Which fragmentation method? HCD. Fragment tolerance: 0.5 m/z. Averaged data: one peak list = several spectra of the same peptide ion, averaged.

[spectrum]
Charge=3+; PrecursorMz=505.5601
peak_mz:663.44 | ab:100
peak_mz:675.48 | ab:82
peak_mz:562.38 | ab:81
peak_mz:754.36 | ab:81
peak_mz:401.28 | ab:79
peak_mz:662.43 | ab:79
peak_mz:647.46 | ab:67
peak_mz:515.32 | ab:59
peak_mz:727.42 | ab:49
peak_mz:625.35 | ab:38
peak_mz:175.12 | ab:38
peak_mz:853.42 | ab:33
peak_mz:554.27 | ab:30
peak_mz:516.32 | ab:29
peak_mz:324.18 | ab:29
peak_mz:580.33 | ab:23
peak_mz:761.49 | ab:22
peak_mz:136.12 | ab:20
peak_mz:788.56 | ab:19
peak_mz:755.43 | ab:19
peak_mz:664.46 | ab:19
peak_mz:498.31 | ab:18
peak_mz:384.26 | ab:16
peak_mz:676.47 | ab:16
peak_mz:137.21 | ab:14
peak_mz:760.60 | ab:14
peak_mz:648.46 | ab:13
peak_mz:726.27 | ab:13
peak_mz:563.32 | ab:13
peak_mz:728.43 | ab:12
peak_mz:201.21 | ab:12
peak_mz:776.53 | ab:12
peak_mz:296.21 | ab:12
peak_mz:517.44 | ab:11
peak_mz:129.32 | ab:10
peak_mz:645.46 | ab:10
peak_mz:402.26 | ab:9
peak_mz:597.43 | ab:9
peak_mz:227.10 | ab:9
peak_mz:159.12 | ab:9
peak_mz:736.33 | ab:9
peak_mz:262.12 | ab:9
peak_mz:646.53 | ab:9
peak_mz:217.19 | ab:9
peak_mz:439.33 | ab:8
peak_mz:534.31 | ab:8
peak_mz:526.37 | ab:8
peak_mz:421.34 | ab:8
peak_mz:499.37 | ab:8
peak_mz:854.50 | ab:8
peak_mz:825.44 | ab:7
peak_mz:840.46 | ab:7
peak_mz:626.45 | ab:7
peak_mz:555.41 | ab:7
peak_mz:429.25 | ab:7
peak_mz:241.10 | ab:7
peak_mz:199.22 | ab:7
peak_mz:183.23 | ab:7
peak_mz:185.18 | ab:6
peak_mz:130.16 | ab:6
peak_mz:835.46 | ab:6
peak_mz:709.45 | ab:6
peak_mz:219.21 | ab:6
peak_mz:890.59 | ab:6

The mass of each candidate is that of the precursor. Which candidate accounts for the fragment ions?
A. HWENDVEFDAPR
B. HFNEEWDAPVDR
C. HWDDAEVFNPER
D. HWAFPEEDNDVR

The answer is C, HWDDAEVFNPER. Matched b and y ions per candidate: 4 for A, 4 for B, 13 for C and 5 for D.

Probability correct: 0.99
Fragment annotation: W immonium at 159.12, y1 at 175.12, y3++ at 201.21, a2 at 296.21, b2 at 324.18, y3-NH3 at 384.26, y3 at 401.28, y3 isotope at 402.26, b3-H2O at 421.34, b3 at 439.33, y4-NH3 at 498.31, y4-NH3 isotope at 499.37, y4 at 515.32, b4 at 554.27, b4 isotope at 555.41, b5 at 625.35, b5 isotope at 626.45, y5 at 662.43, b6-H2O at 736.33, b6 at 754.36, b6 isotope at 755.43, y6 at 761.49, b7-H2O at 835.46, b7 at 853.42, b7 isotope at 854.50, y7 at 890.59